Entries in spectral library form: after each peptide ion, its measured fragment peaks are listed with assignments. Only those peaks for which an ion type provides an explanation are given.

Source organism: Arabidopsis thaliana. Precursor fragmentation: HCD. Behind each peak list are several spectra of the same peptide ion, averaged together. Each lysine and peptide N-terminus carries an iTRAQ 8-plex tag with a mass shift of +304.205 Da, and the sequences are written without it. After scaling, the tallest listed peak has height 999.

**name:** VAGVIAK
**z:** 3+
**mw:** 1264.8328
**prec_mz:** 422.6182
mz & Height & annotation \\
305.211 & 175 & tag ion \\
376.284 & 155 & a1+ \\
404.278 & 641 & b1+ \\
447.320 & 66 & a2+ \\
451.315 & 483 & y1+ \\
475.315 & 379 & b2+ \\
504.339 & 42 & a3+ \\
522.352 & 405 & y2+ \\
532.337 & 999 & b3+ \\
603.410 & 168 & a4+ \\
631.405 & 262 & b4+ \\
635.438 & 51 & y3+ \\
$$$$
How sure: near certain

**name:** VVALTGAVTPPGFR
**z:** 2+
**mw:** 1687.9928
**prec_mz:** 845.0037
mz & Height & annotation \\
175.118 & 383 & y1+ \\
376.280 & 207 & a1+ \\
399.200 & 137 & internal PPGF \\
404.275 & 999 & b1+ \\
459.235 & 278 & y4-NH3+ \\
503.344 & 365 & b2+ \\
556.286 & 669 & y5-NH3+ \\
573.311 & 606 & y5+ \\
574.365 & 278 & b3+ \\
901.486 & 223 & y9+ \\
1002.534 & 247 & y10+ \\
1186.642 & 164 & y12+ \\
1285.738 & 153 & y13+ \\
$$$$
How sure: near certain

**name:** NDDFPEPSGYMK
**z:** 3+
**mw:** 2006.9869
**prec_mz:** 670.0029
mz & Height & annotation \\
136.076 & 360 & immonium Y \\
224.102 & 141 & internal PSG-H2O \\
242.114 & 117 & internal PSG \\
305.210 & 138 & tag ion \\
419.253 & 222 & b1+ \\
451.315 & 442 & y1+ \\
534.279 & 288 & b2+ \\
582.357 & 161 & y2+ \\
649.307 & 999 & b3+ \\
768.384 & 107 & a4+ \\
796.377 & 254 & b4+ \\
802.441 & 56 & y4+ \\
$$$$
How sure: near certain